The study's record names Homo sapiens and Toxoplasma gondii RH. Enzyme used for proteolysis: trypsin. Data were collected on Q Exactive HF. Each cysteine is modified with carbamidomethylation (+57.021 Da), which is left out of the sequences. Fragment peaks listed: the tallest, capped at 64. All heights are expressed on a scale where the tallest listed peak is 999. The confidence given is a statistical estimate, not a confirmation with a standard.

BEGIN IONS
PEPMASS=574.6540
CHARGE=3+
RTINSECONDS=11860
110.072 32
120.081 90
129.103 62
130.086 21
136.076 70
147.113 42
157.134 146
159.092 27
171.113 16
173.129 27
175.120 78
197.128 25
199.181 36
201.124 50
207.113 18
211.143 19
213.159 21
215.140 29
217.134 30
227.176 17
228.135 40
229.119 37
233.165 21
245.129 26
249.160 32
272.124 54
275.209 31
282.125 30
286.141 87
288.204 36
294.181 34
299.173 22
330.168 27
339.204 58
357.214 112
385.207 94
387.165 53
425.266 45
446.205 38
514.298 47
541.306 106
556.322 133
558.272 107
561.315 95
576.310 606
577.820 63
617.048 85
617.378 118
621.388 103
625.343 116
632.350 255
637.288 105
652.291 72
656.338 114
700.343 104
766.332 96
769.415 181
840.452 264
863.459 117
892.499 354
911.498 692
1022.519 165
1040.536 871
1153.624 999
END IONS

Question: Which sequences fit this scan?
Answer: AILDGVIEAAIDHEKK
Estimated confidence: 99%
Close rivals: none close

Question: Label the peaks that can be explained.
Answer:
Imm-H: 110.072
y(1)-H2O: 129.103
y(1)-NH3: 130.086
y(1): 147.113
a(2): 157.134
internal IL-CO: 199.181
internal LD-CO: 201.124
internal VI: 213.159
internal IL: 227.176
internal LD: 229.119
internal DGV: 272.124
y(2): 275.209
internal LDG: 286.141
y(6)^2+: 385.207
y(4): 541.306
y(5): 656.338
y(6): 769.415
y(7): 840.452
y(8): 911.498
y(9)-H2O: 1022.519
y(9): 1040.536
y(10): 1153.624

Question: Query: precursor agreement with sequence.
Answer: Calculation gives m/z 574.6526, hence an error of +2.4 ppm.

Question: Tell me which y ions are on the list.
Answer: y1, y2, y4, y5, y6, y7, y8, y9 and y10.

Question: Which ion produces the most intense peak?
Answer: The peak at m/z 1153.624 is the ion y(10), which here means the last 10 residues (IEAAIDHEKK), charge 1+.